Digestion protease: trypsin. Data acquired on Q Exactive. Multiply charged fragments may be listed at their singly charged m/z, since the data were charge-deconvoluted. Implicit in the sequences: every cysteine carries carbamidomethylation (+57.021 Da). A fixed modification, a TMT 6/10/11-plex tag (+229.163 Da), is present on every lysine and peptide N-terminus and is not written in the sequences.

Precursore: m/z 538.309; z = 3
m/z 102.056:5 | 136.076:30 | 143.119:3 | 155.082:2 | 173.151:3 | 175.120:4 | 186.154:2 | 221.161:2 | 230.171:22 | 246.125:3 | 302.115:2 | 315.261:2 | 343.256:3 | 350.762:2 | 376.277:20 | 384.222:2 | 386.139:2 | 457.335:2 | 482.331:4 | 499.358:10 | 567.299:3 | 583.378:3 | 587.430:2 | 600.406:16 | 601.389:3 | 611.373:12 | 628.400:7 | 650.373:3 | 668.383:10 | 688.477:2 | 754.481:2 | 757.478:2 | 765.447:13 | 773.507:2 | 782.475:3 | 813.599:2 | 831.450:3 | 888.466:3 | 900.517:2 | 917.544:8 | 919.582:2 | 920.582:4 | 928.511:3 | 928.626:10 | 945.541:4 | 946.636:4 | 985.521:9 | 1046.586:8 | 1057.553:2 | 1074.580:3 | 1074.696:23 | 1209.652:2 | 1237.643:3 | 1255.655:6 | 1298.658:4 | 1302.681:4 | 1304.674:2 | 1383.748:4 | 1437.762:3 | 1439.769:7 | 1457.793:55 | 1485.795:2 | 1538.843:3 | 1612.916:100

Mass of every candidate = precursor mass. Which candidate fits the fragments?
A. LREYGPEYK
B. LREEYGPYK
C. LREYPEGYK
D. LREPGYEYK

D
For the b and y ions, the match counts are 10 for A, 7 for B, 7 for C and 12 for D.

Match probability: 99%
Peak identities:
* 102.056 = imm(E)
* 136.076 = imm(Y)
* 230.171 = cleaved tag
* 315.261 = a1
* 343.256 = b1
* 376.277 = y1
* 482.331 = b2-NH3
* 499.358 = b2
* 600.406 = a3
* 611.373 = b3-NH3
* 628.400 = b3
* 650.373 = y3-H2O
* 668.383 = y3
* 754.481 = a5
* 765.447 = b5-NH3
* 782.475 = b5
* 831.450 = y4
* 888.466 = y5
* 917.544 = a6
* 928.511 = b6-NH3
* 945.541 = b6
* 985.521 = y6
* 1046.586 = a7
* 1057.553 = b7-NH3
* 1074.580 = b7
* 1209.652 = a8
* 1237.643 = b8
* 1612.916 = prec